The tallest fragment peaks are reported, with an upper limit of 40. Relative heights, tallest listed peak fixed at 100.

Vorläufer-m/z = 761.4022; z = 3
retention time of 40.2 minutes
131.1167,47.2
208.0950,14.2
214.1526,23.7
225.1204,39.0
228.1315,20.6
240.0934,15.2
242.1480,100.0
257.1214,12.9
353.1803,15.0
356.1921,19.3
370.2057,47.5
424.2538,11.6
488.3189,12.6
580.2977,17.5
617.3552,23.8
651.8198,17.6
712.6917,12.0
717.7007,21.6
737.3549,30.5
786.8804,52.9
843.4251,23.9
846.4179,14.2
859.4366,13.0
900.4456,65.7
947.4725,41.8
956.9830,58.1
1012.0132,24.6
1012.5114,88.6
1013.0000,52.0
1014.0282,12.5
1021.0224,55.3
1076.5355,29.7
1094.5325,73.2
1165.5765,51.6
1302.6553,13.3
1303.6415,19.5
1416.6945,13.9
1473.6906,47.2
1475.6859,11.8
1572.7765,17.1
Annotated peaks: 214.1526 -> a2, 225.1204 -> b2-NH3, 228.1315 -> int(IN), 242.1480 -> b2, 257.1214 -> int(QQ), 353.1803 -> b3-NH3, 356.1921 -> int(QIN), 370.2057 -> b3, 488.3189 -> y4, 580.2977 -> b5-NH3, 617.3552 -> y5, 651.8198 -> y11(2+), 737.3549 -> y13(2+), 786.8804 -> y14(2+), 843.4251 -> y15(2+), 846.4179 -> y7, 900.4456 -> y16(2+), 947.4725 -> y8, 956.9830 -> y17(2+), 1012.0132 -> y18-H2O(2+), 1012.5114 -> y18-NH3(2+), 1021.0224 -> y18(2+), 1076.5355 -> y9-H2O, 1094.5325 -> y9, 1165.5765 -> y10, 1302.6553 -> y11, 1416.6945 -> y12, 1473.6906 -> y13, 1572.7765 -> y14
Interpretation: IQQINIVGNHAFTNDELISR (0.99)
Calculated monoisotopic mass: 2281.1815 Da
Mass error: +1.4 ppm
Share of listed intensity explained: 82%
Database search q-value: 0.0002
Precursor neutral mass: 2281.185 Da
Order not shown by the fragments: I1-Q2, N14-D15, L17-R20

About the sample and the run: Digestion was done with trypsin. Instrument = Orbitrap Exploris 480; fragmentation = HCD.